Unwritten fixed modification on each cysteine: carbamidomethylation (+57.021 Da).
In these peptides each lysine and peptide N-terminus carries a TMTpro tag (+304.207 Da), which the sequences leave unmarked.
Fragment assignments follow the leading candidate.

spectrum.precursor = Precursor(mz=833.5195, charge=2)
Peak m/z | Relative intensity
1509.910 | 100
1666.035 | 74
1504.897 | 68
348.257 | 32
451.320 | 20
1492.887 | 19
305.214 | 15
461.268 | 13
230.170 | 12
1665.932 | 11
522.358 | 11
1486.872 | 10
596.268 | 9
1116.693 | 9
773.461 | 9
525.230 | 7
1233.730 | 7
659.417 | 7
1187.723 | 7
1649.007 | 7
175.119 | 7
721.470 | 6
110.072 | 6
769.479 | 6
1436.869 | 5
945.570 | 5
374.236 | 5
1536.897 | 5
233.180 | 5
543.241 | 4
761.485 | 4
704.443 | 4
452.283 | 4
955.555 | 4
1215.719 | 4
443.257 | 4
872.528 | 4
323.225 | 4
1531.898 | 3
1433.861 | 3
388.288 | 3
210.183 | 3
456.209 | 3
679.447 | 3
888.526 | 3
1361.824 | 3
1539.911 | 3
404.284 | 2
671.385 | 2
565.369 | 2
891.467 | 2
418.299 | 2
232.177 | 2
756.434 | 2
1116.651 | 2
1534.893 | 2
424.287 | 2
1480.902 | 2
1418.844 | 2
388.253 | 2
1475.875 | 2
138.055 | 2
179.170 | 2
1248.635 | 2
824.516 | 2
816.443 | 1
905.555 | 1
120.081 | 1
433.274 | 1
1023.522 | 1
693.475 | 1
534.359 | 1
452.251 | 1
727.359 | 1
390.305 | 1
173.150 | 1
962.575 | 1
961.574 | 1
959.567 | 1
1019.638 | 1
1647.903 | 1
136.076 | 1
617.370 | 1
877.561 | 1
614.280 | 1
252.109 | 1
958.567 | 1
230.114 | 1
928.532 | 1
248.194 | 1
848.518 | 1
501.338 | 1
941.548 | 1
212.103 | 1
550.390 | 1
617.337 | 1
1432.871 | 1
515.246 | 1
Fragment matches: immonium F at 120.081, tag ion at 305.214, a1 at 424.287, y1 at 451.320, b1 at 452.283, y2 at 550.390, b2 at 565.369, a3 at 693.475, b3-NH3 at 704.443, b3 at 721.470, y4 at 761.485, prec-H2O²⁺ at 824.516, y5 at 848.518, a5 at 877.561, b5-NH3 at 888.526, b5 at 905.555, y6 at 945.570, b7 at 1116.651, a8 at 1187.723, b8 at 1215.719, prec at 1666.035
Best match: FLRPSPNVK
Assignment confidence: 0.90
Other possibilities: none close
Modified residues: only the fixed ones
Molecular formula: C65[13C]14H130N16[15N]4O18
Mass error: +1.3 ppm
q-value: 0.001
Protein match: Target of Nesh-SH3 (ABI3BP, Q7Z7G0)
Protein positions: 47-55
Organism: Homo sapiens

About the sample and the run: Biological source: Homo sapiens. Proteolytic enzyme: trypsin. Run on Q Exactive HF-X. Fragment peaks have been charge-reduced to 1+ wherever their charge could be determined.